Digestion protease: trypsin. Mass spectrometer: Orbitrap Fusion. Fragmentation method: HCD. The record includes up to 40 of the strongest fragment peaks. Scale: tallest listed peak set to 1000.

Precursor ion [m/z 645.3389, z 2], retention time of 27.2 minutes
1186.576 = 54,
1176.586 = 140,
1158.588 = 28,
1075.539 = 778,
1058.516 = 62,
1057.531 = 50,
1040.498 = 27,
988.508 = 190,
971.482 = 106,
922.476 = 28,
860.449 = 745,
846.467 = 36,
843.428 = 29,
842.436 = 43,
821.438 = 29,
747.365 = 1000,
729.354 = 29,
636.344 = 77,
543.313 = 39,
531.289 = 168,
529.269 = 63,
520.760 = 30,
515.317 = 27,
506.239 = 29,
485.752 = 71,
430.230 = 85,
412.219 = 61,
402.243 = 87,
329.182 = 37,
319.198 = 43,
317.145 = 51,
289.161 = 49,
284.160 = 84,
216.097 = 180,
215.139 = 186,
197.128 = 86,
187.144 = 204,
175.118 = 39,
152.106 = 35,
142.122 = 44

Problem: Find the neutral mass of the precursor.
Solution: Evaluating 2 × (m/z − 1.00728) gives 1288.663 Da.

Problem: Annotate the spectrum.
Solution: {"y(6)": 747.37, "y(9)": 1075.54, "y(7)": 860.45, "a(2)": 187.14, "y(8)": 988.51, "b(2)": 215.14, "internal SQ": 216.10, "y(4)": 531.29, "y(10)": 1176.59, "y(8)-NH3": 971.48, "y(3)": 402.24, "b(2)-H2O": 197.13, "b(4)": 430.23, "b(3)-H2O": 284.16, "y(8)-H2O^2+": 485.75, "y(9)-H2O^2+": 529.27, "y(9)-NH3": 1058.52, "b(4)-H2O": 412.22, "internal TSQ": 317.15, "y(9)-H2O": 1057.53, "y(2)": 289.16, "y(7)-H2O": 842.44, "b(5)": 543.31, "y(1)": 175.12, "internal SQL": 329.18, "y(6)-H2O": 729.35, "y(7)-NH3": 843.43, "y(10)-H2O": 1158.59, "a(5)": 515.32}

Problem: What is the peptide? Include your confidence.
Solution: LTSQLTDELNR 0.99

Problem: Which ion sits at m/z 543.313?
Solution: The m/z 543.313 peak is b(5), meaning the first 5 residues (LTSQL), charge 1+.

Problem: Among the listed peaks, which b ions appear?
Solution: b2, b4 and b5.

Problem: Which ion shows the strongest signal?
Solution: m/z 747.365 corresponds to y(6), i.e. the last 6 residues (TDELNR), charge 1+.